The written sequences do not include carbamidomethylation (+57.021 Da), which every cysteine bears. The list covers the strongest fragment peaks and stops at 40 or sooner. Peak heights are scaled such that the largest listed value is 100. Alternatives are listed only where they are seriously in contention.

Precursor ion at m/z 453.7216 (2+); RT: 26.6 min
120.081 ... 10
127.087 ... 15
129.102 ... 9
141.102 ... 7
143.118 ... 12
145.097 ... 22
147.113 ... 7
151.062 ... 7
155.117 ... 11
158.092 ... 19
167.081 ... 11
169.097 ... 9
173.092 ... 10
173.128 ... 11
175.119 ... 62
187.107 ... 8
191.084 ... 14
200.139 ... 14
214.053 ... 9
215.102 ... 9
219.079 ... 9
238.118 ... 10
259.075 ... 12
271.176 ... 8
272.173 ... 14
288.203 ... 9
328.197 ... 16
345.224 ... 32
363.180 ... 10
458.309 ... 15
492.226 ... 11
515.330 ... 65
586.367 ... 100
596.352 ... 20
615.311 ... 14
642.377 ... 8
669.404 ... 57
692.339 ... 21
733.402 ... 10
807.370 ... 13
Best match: VDSLEGMR [near certain, 99%]
Modified residues: none | Elemental formula: C36H63N11O14S | Share of listed intensity explained: 21% | Backbone bonds with an ion: 5 of 7 | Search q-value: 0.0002 | From protein: Carbon-nitrogen hydrolase (PMI3637, B4EX36) | Protein's organism: Proteus mirabilis | Precursor neutral mass: 905.429 Da | Residues the ladder does not order: S3-L4, G6-M7
What each peak is: 158.092: y1-NH3, 175.119: y1, 187.107: a2, 215.102: b2, 363.180: y3, 492.226: y4, 692.339: y6, 807.370: y7
Probable co-eluting peptide: ATM(ox)AGLGLR (2+), giving 173.092: b2, 288.203: y2, 345.224: y3, 458.309: y4, 515.330: y5, 586.367: y6, 733.402: y7

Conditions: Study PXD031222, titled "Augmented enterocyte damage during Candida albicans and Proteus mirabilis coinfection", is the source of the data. The study's record names Candida albicans and Proteus mirabilis HI4320. Conditions of this sample: strain: HI4320; medium: KBM cell culture medium; treatment: none (unconditioned medium); time: 5 h. The proteins underwent trypsin digestion. For these measurements the instrument was Q Exactive HF.